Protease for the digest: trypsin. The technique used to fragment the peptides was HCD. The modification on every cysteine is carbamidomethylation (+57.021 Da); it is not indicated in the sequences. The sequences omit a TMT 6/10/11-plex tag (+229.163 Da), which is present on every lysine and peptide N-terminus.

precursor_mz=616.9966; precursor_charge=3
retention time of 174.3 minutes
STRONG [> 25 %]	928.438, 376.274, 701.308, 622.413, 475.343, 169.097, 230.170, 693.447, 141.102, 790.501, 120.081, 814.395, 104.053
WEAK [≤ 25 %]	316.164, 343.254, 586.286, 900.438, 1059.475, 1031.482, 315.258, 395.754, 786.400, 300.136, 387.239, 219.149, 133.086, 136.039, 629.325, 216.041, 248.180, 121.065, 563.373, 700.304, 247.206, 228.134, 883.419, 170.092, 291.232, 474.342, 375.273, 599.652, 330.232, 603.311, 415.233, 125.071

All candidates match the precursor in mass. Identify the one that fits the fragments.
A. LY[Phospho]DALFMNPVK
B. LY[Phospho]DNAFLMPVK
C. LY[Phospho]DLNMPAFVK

Best fit: C
Matched b and y ion counts: 5 for A, 5 for B and 12 for C.

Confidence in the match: near certain
Marked peaks: 928.438 [b_5], 376.274 [y_1], 701.308 [b_3], 622.413 [y_3], 475.343 [y_2], 169.097 [internal PA], 230.170 [whole tag], 693.447 [y_4], 141.102 [internal PA-CO], 790.501 [y_5], 120.081 [Imm-F], 814.395 [b_4], 104.053 [Imm-M], 316.164 [internal PAF], 343.254 [b_1], 586.286 [b_2], 900.438 [a_5], 1059.475 [b_6], 1031.482 [a_6], 315.258 [a_1], 395.754 [y_5++], 786.400 [a_4], 300.136 [internal MPA], 387.239 [y_5-NH3++], 216.041 [Imm-Y(ph)], 228.134 [internal LN], 415.233 [internal PAFV]